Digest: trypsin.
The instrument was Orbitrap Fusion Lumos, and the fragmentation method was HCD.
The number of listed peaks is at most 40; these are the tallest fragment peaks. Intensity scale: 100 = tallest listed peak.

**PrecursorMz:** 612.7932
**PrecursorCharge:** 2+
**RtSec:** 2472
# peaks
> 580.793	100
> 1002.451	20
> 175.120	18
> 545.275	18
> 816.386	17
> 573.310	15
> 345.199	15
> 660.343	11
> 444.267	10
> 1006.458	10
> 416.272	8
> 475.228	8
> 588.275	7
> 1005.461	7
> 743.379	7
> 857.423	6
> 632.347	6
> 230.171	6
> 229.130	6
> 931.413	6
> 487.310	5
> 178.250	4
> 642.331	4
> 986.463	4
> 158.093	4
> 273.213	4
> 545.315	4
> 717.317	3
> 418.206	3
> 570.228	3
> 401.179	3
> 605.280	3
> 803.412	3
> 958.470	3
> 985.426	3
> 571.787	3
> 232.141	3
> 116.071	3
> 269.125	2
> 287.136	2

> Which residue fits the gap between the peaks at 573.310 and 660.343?
Taking the difference yields 87.033, in agreement with serine (S), residue mass 87.032.

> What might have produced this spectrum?
[TMT6plex]-DVESM[Oxidation]NER (99%)

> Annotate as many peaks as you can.
158.093 -> y1-17, 175.120 -> y1, 230.171 -> cleaved tag, 287.136 -> y2-17, 345.199 -> b1, 401.179 -> y3-17, 416.272 -> a2, 418.206 -> y3, 444.267 -> b2, 545.315 -> a3, 573.310 -> b3, 580.793 -> precursor-64^2, 588.275 -> y5-64, 632.347 -> a4, 642.331 -> b4-18, 660.343 -> b4, 717.317 -> y6-64, 743.379 -> b5-64, 816.386 -> y7-64, 857.423 -> b6-64, 986.463 -> b7-64

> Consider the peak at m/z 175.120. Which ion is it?
That's y1 at m/z 175.120, in other words the last residue (R), charge 1+.

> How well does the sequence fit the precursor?
The error is +5.2 ppm, given a calculated m/z of 612.7900.

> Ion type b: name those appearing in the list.
b1, b2, b3 and b4.